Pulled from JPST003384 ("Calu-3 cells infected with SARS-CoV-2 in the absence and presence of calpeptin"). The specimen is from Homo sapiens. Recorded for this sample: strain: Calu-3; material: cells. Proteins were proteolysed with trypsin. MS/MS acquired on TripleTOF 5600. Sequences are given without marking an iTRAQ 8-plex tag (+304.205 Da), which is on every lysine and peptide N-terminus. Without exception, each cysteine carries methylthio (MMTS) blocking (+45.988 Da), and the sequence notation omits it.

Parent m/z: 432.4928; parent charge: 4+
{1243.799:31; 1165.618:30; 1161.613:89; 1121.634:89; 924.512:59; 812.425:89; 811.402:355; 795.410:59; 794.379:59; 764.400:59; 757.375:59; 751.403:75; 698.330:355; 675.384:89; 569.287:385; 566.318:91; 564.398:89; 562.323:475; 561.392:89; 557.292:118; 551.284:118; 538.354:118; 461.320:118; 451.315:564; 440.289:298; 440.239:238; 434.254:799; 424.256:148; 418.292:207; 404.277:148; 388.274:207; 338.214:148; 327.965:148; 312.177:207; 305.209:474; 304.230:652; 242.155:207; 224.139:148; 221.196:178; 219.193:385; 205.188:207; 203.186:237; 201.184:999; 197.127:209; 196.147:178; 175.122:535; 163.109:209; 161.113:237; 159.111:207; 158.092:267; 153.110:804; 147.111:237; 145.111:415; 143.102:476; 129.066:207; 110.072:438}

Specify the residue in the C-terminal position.
It is arginine (R).

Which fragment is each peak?
y1 +R: 175.122
y2 +H: 312.177
y3 +Q: 440.239
y4 +E: 569.287
y5 +E: 698.330
y6 +L: 811.402
y7 +L: 924.512
y9 +LQ: 1165.618
b1 +E: 434.254
b2 +Q: 562.323
y1-NH3: 158.092
y6-NH3: 794.379
imm(H): 110.072

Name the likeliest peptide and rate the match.
  EQLQLLEEQHR 99%

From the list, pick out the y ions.
y1, y2, y3, y4, y5, y6, y7 and y9.

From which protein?
Plectin (PLEC, Q15149), residues 2733 to 2743.

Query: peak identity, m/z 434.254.
At m/z 434.254 the ion is b1, which denotes the first residue (E), charge 1+.